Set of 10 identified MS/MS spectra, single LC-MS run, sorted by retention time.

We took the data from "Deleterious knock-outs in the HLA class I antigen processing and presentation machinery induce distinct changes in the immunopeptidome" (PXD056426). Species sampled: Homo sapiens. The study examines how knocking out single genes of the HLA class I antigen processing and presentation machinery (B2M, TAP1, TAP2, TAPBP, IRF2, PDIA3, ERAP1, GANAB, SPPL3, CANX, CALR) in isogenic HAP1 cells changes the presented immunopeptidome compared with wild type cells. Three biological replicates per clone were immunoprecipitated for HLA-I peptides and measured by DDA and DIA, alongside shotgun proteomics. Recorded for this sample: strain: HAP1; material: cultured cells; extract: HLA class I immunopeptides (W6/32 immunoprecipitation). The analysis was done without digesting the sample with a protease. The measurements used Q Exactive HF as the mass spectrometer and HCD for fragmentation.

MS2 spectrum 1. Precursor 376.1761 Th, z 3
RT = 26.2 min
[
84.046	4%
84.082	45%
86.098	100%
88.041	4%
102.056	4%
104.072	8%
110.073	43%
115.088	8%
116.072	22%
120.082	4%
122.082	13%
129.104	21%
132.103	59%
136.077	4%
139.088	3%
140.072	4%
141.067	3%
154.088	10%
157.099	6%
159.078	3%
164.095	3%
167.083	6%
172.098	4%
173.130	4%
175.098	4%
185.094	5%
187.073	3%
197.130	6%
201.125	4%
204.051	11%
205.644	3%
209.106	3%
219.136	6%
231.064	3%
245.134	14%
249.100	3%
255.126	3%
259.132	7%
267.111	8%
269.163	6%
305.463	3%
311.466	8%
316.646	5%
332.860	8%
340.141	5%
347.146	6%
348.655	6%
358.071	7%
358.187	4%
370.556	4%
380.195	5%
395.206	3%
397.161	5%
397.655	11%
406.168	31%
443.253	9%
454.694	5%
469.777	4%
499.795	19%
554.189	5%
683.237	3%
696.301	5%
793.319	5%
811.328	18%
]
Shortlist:
1) KEHADDDPSL | high, 99%
Assignments:
[
84.046	4% imm. E-H2O
84.082	45% imm. K-NH3
86.098	100% imm. L/I
88.041	4% imm. D
102.056	4% imm. E
104.072	8% n/a
110.073	43% imm. H
115.088	8% n/a
116.072	22% n/a
120.082	4% n/a
122.082	13% n/a
129.104	21% n/a
132.103	59% y1
136.077	4% n/a
139.088	3% n/a
140.072	4% n/a
141.067	3% n/a
154.088	10% n/a
157.099	6% internal-PS-CO
159.078	3% internal-AD-CO
164.095	3% n/a
167.083	6% internal-PS-H2O
172.098	4% n/a
173.130	4% n/a
175.098	4% n/a
185.094	5% internal-PS
187.073	3% internal-AD
197.130	6% n/a
201.125	4% y2-H2O
204.051	11% n/a
205.644	3% n/a
209.106	3% internal-HA
219.136	6% y2
231.064	3% internal-DD
245.134	14% n/a
249.100	3% internal-EH-H2O
255.126	3% n/a
259.132	7% n/a
267.111	8% internal-EH
269.163	6% n/a
305.463	3% n/a
311.466	8% n/a
316.646	5% n/a
332.860	8% n/a
340.141	5% b6-NH3++
347.146	6% n/a
348.655	6% b6++
358.071	7% n/a
358.187	4% n/a
370.556	4% n/a
380.195	5% n/a
395.206	3% b3
397.161	5% b7-H2O++
397.655	11% b7-NH3++
406.168	31% b7++
443.253	9% n/a
454.694	5% b8++
469.777	4% n/a
499.795	19% n/a
554.189	5% n/a
683.237	3% n/a
696.301	5% b6
793.319	5% b7-H2O
811.328	18% b7
]

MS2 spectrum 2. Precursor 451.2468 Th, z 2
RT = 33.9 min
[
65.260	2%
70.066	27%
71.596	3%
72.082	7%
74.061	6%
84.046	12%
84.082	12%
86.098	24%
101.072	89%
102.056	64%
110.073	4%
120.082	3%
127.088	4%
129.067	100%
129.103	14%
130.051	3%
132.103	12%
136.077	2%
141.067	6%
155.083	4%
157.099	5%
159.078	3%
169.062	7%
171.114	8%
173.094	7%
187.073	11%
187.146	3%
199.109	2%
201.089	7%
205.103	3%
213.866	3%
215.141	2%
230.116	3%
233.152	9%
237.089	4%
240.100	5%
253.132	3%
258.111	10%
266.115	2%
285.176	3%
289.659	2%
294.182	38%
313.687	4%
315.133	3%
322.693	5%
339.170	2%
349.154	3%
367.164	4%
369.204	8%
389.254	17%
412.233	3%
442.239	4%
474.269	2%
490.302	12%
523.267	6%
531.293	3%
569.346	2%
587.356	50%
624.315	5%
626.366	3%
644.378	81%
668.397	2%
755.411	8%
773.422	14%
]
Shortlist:
1) GAEGPTRTL | high, 99%
Assignments:
[
65.260	2% n/a
70.066	27% imm. P
71.596	3% n/a
72.082	7% n/a
74.061	6% imm. T
84.046	12% imm. E-H2O
84.082	12% n/a
86.098	24% imm. L/I
101.072	89% a2
102.056	64% imm. E
110.073	4% n/a
120.082	3% n/a
127.088	4% internal-GP-CO
129.067	100% b2
129.103	14% n/a
130.051	3% n/a
132.103	12% y1
136.077	2% n/a
141.067	6% n/a
155.083	4% internal-GP
157.099	5% n/a
159.078	3% internal-EG-CO
169.062	7% internal-EG-H2O
171.114	8% internal-PT-CO
173.094	7% internal-AE-CO
187.073	11% internal-EG
187.146	3% n/a
199.109	2% internal-PT
201.089	7% internal-AE
205.103	3% n/a
213.866	3% n/a
215.141	2% y2-H2O
230.116	3% a3
233.152	9% y2
237.089	4% n/a
240.100	5% b3-H2O
253.132	3% n/a
258.111	10% b3
266.115	2% n/a
285.176	3% y5-H2O++
289.659	2% n/a
294.182	38% y5++
313.687	4% y6-H2O++
315.133	3% b4
322.693	5% y6++
339.170	2% n/a
349.154	3% n/a
367.164	4% n/a
369.204	8% n/a
389.254	17% y3
412.233	3% internal-GPTR
442.239	4% parent-H2O++
474.269	2% n/a
490.302	12% y4
523.267	6% n/a
531.293	3% n/a
569.346	2% y5-H2O
587.356	50% y5
624.315	5% n/a
626.366	3% y6-H2O
644.378	81% y6
668.397	2% n/a
755.411	8% y7-H2O
773.422	14% y7
]

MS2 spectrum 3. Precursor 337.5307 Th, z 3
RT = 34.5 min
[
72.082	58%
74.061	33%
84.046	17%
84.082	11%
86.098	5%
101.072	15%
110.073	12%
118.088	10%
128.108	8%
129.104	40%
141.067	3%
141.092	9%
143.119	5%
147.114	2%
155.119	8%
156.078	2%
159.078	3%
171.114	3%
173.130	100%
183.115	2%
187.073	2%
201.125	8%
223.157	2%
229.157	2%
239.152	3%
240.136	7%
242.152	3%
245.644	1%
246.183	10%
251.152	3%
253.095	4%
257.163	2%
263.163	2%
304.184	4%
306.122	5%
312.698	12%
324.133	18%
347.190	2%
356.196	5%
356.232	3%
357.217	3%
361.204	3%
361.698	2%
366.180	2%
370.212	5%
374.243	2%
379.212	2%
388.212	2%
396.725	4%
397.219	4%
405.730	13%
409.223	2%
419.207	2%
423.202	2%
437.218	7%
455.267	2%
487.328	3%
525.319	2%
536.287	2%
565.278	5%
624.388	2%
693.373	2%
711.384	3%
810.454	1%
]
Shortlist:
1) TVADHIQKV | fairly high, 90%
Assignments:
[
72.082	58% imm. V
74.061	33% a1
84.046	17% imm. Q-NH3
84.082	11% imm. K-NH3
86.098	5% imm. L/I
101.072	15% imm. Q
110.073	12% imm. H
118.088	10% y1
128.108	8% n/a
129.104	40% n/a
141.067	3% n/a
141.092	9% n/a
143.119	5% internal-VA-CO
147.114	2% n/a
155.119	8% n/a
156.078	2% n/a
159.078	3% internal-AD-CO
171.114	3% internal-VA
173.130	100% a2
183.115	2% b2-H2O
187.073	2% internal-AD
201.125	8% b2
223.157	2% internal-HI-CO
229.157	2% y2-NH3
239.152	3% n/a
240.136	7% n/a
242.152	3% internal-IQ
245.644	1% n/a
246.183	10% y2
251.152	3% internal-HI
253.095	4% internal-DH
257.163	2% internal-QK
263.163	2% n/a
304.184	4% y5-NH3++
306.122	5% n/a
312.698	12% y5++
324.133	18% internal-ADH
347.190	2% n/a
356.196	5% n/a
356.232	3% y3-H2O
357.217	3% y3-NH3
361.204	3% y6-H2O++
361.698	2% y6-NH3++
366.180	2% internal-DHI
370.212	5% y6++
374.243	2% y3
379.212	2% internal-HIQ
388.212	2% n/a
396.725	4% y7-H2O++
397.219	4% y7-NH3++
405.730	13% y7++
409.223	2% n/a
419.207	2% n/a
423.202	2% internal-VADH
437.218	7% internal-ADHI
455.267	2% y8++
487.328	3% y4
525.319	2% n/a
536.287	2% n/a
565.278	5% n/a
624.388	2% y5
693.373	2% n/a
711.384	3% n/a
810.454	1% y7
]

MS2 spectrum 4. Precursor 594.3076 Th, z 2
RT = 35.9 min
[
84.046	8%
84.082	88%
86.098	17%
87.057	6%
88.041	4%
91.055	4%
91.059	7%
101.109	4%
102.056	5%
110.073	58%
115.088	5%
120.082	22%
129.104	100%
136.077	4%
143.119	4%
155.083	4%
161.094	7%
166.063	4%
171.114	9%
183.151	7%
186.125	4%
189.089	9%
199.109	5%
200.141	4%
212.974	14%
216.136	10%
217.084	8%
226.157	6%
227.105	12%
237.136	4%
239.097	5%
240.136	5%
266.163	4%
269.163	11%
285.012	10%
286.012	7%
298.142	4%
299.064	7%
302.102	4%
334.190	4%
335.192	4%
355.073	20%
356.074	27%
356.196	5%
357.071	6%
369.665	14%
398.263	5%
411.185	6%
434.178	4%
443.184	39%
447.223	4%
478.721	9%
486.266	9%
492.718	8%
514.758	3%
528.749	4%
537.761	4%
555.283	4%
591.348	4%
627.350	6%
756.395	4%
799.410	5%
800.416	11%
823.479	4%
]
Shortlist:
1) SESKETGLSHL | high, 99%
Assignments:
[
84.046	8% imm. E-H2O
84.082	88% imm. K-NH3
86.098	17% imm. L/I
87.057	6% n/a
88.041	4% n/a
91.055	4% n/a
91.059	7% n/a
101.109	4% imm. K
102.056	5% imm. E
110.073	58% imm. H
115.088	5% n/a
120.082	22% n/a
129.104	100% n/a
136.077	4% n/a
143.119	4% n/a
155.083	4% n/a
161.094	7% n/a
166.063	4% n/a
171.114	9% n/a
183.151	7% n/a
186.125	4% n/a
189.089	9% a2
199.109	5% n/a
200.141	4% n/a
212.974	14% n/a
216.136	10% n/a
217.084	8% b2
226.157	6% n/a
227.105	12% n/a
237.136	4% n/a
239.097	5% n/a
240.136	5% n/a
266.163	4% n/a
269.163	11% y2
285.012	10% n/a
286.012	7% n/a
298.142	4% n/a
299.064	7% n/a
302.102	4% n/a
334.190	4% n/a
335.192	4% n/a
355.073	20% n/a
356.074	27% n/a
356.196	5% y3
357.071	6% n/a
369.665	14% n/a
398.263	5% n/a
411.185	6% n/a
434.178	4% n/a
443.184	39% n/a
447.223	4% n/a
478.721	9% n/a
486.266	9% y9++
492.718	8% n/a
514.758	3% n/a
528.749	4% n/a
537.761	4% n/a
555.283	4% n/a
591.348	4% n/a
627.350	6% y6
756.395	4% y7
799.410	5% n/a
800.416	11% n/a
823.479	4% n/a
]

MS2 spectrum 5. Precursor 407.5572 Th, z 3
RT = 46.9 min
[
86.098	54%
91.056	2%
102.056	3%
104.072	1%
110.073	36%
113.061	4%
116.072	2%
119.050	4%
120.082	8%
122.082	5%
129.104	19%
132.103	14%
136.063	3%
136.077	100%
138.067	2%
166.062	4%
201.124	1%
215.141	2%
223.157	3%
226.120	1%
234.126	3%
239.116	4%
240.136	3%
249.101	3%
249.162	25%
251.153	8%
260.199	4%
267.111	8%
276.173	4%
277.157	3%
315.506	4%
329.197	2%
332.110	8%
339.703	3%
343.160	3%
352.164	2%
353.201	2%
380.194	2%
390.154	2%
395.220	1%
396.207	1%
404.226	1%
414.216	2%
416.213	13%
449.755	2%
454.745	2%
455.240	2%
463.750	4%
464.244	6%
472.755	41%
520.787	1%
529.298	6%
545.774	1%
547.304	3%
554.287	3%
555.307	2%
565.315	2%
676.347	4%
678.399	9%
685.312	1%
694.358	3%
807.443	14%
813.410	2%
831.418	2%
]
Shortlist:
1) YLHEFRDKL | high, 99%
Assignments:
[
86.098	54% imm. L/I
91.056	2% n/a
102.056	3% imm. E
104.072	1% n/a
110.073	36% imm. H
113.061	4% n/a
116.072	2% n/a
119.050	4% n/a
120.082	8% imm. F
122.082	5% n/a
129.104	19% n/a
132.103	14% y1
136.063	3% n/a
136.077	100% imm. Y
138.067	2% n/a
166.062	4% n/a
201.124	1% n/a
215.141	2% n/a
223.157	3% internal-LH-CO
226.120	1% n/a
234.126	3% n/a
239.116	4% internal-HE-CO
240.136	3% n/a
249.101	3% internal-HE-H2O
249.162	25% a2
251.153	8% internal-LH
260.199	4% y2
267.111	8% internal-HE
276.173	4% n/a
277.157	3% b2
315.506	4% y7+++
329.197	2% n/a
332.110	8% n/a
339.703	3% y5++
343.160	3% n/a
352.164	2% n/a
353.201	2% y8+++
380.194	2% internal-LHE
390.154	2% n/a
395.220	1% y6-H2O++
396.207	1% b3-H2O
404.226	1% y6++
414.216	2% b3
416.213	13% n/a
449.755	2% n/a
454.745	2% n/a
455.240	2% n/a
463.750	4% y7-H2O++
464.244	6% y7-NH3++
472.755	41% y7++
520.787	1% y8-NH3++
529.298	6% y8++
545.774	1% n/a
547.304	3% internal-FRDK
554.287	3% n/a
555.307	2% n/a
565.315	2% n/a
676.347	4% n/a
678.399	9% y5
685.312	1% n/a
694.358	3% n/a
807.443	14% y6
813.410	2% n/a
831.418	2% n/a
]

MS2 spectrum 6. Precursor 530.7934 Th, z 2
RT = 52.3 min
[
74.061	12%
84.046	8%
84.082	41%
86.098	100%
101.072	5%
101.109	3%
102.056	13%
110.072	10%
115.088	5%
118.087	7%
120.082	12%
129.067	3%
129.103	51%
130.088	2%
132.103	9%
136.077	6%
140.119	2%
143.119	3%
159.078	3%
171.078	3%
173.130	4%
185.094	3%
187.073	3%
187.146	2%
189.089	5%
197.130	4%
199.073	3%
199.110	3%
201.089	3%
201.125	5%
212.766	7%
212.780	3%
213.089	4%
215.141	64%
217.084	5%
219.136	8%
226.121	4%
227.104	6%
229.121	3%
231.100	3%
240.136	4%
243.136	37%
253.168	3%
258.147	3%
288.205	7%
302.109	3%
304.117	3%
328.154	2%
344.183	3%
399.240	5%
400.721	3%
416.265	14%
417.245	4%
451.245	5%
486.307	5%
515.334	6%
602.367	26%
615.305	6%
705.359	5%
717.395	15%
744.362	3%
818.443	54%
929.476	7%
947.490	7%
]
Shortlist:
1) LETDSVQRL | high, 99%
Assignments:
[
74.061	12% imm. T
84.046	8% imm. E-H2O
84.082	41% n/a
86.098	100% imm. L/I
101.072	5% imm. Q
101.109	3% n/a
102.056	13% imm. E
110.072	10% n/a
115.088	5% n/a
118.087	7% n/a
120.082	12% n/a
129.067	3% n/a
129.103	51% n/a
130.088	2% n/a
132.103	9% y1
136.077	6% n/a
140.119	2% n/a
143.119	3% n/a
159.078	3% n/a
171.078	3% n/a
173.130	4% n/a
185.094	3% n/a
187.073	3% n/a
187.146	2% n/a
189.089	5% internal-TD-CO
197.130	4% n/a
199.073	3% internal-TD-H2O
199.110	3% n/a
201.089	3% n/a
201.125	5% n/a
212.766	7% n/a
212.780	3% n/a
213.089	4% internal-ET-H2O
215.141	64% a2
217.084	5% internal-TD
219.136	8% n/a
226.121	4% n/a
227.104	6% n/a
229.121	3% n/a
231.100	3% internal-ET
240.136	4% n/a
243.136	37% b2
253.168	3% n/a
258.147	3% n/a
288.205	7% y2
302.109	3% n/a
304.117	3% internal-TDS
328.154	2% n/a
344.183	3% b3
399.240	5% y3-NH3
400.721	3% y7-H2O++
416.265	14% y3
417.245	4% n/a
451.245	5% n/a
486.307	5% n/a
515.334	6% y4
602.367	26% y5
615.305	6% n/a
705.359	5% n/a
717.395	15% y6
744.362	3% n/a
818.443	54% y7
929.476	7% b8
947.490	7% y8
]

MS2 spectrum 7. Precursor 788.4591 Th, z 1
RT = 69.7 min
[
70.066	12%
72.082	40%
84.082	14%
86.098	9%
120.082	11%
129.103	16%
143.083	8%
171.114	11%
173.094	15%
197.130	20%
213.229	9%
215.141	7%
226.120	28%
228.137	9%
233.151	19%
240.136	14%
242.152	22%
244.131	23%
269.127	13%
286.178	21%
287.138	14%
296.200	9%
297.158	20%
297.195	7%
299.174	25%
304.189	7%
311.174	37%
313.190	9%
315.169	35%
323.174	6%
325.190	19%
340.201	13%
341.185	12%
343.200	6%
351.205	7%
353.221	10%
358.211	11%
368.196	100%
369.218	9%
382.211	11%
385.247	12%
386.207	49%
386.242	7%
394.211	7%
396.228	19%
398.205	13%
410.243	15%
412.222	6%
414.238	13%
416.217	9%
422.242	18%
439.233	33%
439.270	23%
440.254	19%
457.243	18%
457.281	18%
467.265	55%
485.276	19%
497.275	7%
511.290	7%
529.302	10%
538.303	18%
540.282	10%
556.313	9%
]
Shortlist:
1) AAVGSVATL | high, 99%
Assignments:
[
70.066	12% n/a
72.082	40% imm. V
84.082	14% n/a
86.098	9% imm. L/I
120.082	11% n/a
129.103	16% n/a
143.083	8% b2
171.114	11% n/a
173.094	15% n/a
197.130	20% n/a
213.229	9% n/a
215.141	7% y2-H2O
226.120	28% internal-VGS-H2O
228.137	9% internal-AVG
233.151	19% y2
240.136	14% n/a
242.152	22% b3
244.131	23% internal-VGS
269.127	13% n/a
286.178	21% y3-H2O
287.138	14% n/a
296.200	9% n/a
297.158	20% n/a
297.195	7% n/a
299.174	25% b4
304.189	7% y3
311.174	37% n/a
313.190	9% n/a
315.169	35% internal-AVGS
323.174	6% n/a
325.190	19% n/a
340.201	13% n/a
341.185	12% n/a
343.200	6% internal-VGSV
351.205	7% n/a
353.221	10% n/a
358.211	11% a5
368.196	100% b5-H2O
369.218	9% n/a
382.211	11% n/a
385.247	12% y4-H2O
386.207	49% b5
386.242	7% n/a
394.211	7% n/a
396.228	19% n/a
398.205	13% n/a
410.243	15% n/a
412.222	6% n/a
414.238	13% n/a
416.217	9% n/a
422.242	18% n/a
439.233	33% n/a
439.270	23% n/a
440.254	19% n/a
457.243	18% n/a
457.281	18% a6
467.265	55% b6-H2O
485.276	19% b6
497.275	7% n/a
511.290	7% n/a
529.302	10% y6-H2O
538.303	18% b7-H2O
540.282	10% n/a
556.313	9% b7
]

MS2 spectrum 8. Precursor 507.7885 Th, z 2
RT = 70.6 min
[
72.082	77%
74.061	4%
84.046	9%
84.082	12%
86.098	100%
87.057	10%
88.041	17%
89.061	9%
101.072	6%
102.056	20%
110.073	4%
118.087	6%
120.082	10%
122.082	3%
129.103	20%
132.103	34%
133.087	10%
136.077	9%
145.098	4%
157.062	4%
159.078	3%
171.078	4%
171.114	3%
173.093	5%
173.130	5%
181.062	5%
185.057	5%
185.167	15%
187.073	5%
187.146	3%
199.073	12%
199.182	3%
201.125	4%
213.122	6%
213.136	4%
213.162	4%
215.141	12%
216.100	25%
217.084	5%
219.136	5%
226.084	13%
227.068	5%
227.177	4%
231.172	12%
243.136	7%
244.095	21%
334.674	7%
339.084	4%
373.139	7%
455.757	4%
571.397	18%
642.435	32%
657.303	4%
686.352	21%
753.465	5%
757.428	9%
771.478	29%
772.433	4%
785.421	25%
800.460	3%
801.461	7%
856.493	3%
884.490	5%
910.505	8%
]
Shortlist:
1) NEEAGRLLL | high, 99%
Assignments:
[
72.082	77% n/a
74.061	4% n/a
84.046	9% imm. E-H2O
84.082	12% n/a
86.098	100% imm. L/I
87.057	10% a1
88.041	17% n/a
89.061	9% n/a
101.072	6% n/a
102.056	20% imm. E
110.073	4% n/a
118.087	6% n/a
120.082	10% n/a
122.082	3% n/a
129.103	20% n/a
132.103	34% y1
133.087	10% n/a
136.077	9% n/a
145.098	4% n/a
157.062	4% n/a
159.078	3% n/a
171.078	4% n/a
171.114	3% n/a
173.093	5% n/a
173.130	5% n/a
181.062	5% n/a
185.057	5% n/a
185.167	15% n/a
187.073	5% n/a
187.146	3% n/a
199.073	12% n/a
199.182	3% n/a
201.125	4% n/a
213.122	6% n/a
213.136	4% n/a
213.162	4% n/a
215.141	12% n/a
216.100	25% a2
217.084	5% n/a
219.136	5% n/a
226.084	13% b2-H2O
227.068	5% b2-NH3
227.177	4% y2-H2O
231.172	12% n/a
243.136	7% n/a
244.095	21% b2
334.674	7% n/a
339.084	4% n/a
373.139	7% b3
455.757	4% n/a
571.397	18% y5
642.435	32% y6
657.303	4% b6
686.352	21% n/a
753.465	5% y7-H2O
757.428	9% n/a
771.478	29% y7
772.433	4% n/a
785.421	25% n/a
800.460	3% n/a
801.461	7% n/a
856.493	3% n/a
884.490	5% n/a
910.505	8% n/a
]

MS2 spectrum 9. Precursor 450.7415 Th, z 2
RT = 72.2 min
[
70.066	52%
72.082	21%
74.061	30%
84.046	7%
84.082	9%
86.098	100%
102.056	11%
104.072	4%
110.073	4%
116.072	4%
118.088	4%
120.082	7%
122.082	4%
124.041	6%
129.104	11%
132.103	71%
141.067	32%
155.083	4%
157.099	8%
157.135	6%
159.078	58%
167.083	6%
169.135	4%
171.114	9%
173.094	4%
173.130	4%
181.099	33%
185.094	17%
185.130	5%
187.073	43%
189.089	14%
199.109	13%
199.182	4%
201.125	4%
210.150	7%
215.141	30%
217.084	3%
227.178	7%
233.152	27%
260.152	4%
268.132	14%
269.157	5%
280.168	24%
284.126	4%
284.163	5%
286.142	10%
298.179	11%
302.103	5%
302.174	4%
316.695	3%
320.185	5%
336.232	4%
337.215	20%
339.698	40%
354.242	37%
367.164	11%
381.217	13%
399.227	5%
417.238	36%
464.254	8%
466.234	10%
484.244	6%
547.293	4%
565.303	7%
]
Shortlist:
1) GEPTVPSTL | high, 99%
Assignments:
[
70.066	52% imm. P
72.082	21% imm. V
74.061	30% imm. T
84.046	7% imm. E-H2O
84.082	9% n/a
86.098	100% imm. L/I
102.056	11% imm. E
104.072	4% n/a
110.073	4% n/a
116.072	4% n/a
118.088	4% n/a
120.082	7% n/a
122.082	4% n/a
124.041	6% n/a
129.104	11% n/a
132.103	71% y1
141.067	32% n/a
155.083	4% n/a
157.099	8% internal-PS-CO
157.135	6% n/a
159.078	58% a2
167.083	6% internal-PS-H2O
169.135	4% n/a
171.114	9% internal-PT-CO
173.094	4% n/a
173.130	4% internal-TV-CO
181.099	33% internal-PT-H2O
185.094	17% internal-PS
185.130	5% n/a
187.073	43% b2
189.089	14% internal-ST
199.109	13% internal-PT
199.182	4% n/a
201.125	4% internal-TV
210.150	7% n/a
215.141	30% y2-H2O
217.084	3% n/a
227.178	7% n/a
233.152	27% y2
260.152	4% n/a
268.132	14% internal-PST-H2O
269.157	5% n/a
280.168	24% internal-PTV-H2O
284.126	4% b3
284.163	5% internal-VPS
286.142	10% internal-PST
298.179	11% internal-PTV
302.103	5% n/a
302.174	4% y3-H2O
316.695	3% n/a
320.185	5% y3
336.232	4% n/a
337.215	20% n/a
339.698	40% n/a
354.242	37% n/a
367.164	11% b4-H2O
381.217	13% n/a
399.227	5% y4-H2O
417.238	36% y4
464.254	8% n/a
466.234	10% b5-H2O
484.244	6% b5
547.293	4% n/a
565.303	7% n/a
]

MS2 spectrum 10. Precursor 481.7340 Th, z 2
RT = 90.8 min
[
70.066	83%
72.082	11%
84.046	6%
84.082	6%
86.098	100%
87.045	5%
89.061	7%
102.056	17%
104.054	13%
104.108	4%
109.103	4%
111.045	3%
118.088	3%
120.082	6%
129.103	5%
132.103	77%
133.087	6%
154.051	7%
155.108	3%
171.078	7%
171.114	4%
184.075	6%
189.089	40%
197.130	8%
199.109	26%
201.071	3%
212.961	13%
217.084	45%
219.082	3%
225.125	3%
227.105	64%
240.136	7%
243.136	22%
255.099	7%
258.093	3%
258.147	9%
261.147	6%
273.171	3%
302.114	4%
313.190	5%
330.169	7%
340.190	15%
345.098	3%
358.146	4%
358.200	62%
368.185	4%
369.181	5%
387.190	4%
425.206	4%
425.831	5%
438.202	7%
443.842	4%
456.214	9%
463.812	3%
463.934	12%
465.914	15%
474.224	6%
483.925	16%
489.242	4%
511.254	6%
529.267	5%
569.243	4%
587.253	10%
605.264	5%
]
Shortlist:
1) SELGSMPEL | high, 99%
Assignments:
[
70.066	83% imm. P
72.082	11% n/a
84.046	6% imm. E-H2O
84.082	6% n/a
86.098	100% imm. L/I
87.045	5% n/a
89.061	7% n/a
102.056	17% imm. E
104.054	13% imm. M
104.108	4% n/a
109.103	4% n/a
111.045	3% n/a
118.088	3% n/a
120.082	6% n/a
129.103	5% n/a
132.103	77% y1
133.087	6% n/a
154.051	7% n/a
155.108	3% n/a
171.078	7% n/a
171.114	4% internal-LG
184.075	6% n/a
189.089	40% a2
197.130	8% n/a
199.109	26% internal-PE-CO
201.071	3% internal-SM-H2O
212.961	13% n/a
217.084	45% b2
219.082	3% internal-SM
225.125	3% n/a
227.105	64% internal-PE
240.136	7% internal-LGS-H2O
243.136	22% y2-H2O
255.099	7% n/a
258.093	3% n/a
258.147	9% internal-LGS
261.147	6% y2
273.171	3% n/a
302.114	4% n/a
313.190	5% n/a
330.169	7% b3
340.190	15% y3-H2O
345.098	3% n/a
358.146	4% internal-MPE
358.200	62% y3
368.185	4% n/a
369.181	5% b4-H2O
387.190	4% b4
425.206	4% n/a
425.831	5% n/a
438.202	7% n/a
443.842	4% n/a
456.214	9% b5-H2O
463.812	3% n/a
463.934	12% n/a
465.914	15% n/a
474.224	6% b5
483.925	16% n/a
489.242	4% y4
511.254	6% n/a
529.267	5% n/a
569.243	4% n/a
587.253	10% b6-H2O
605.264	5% b6
]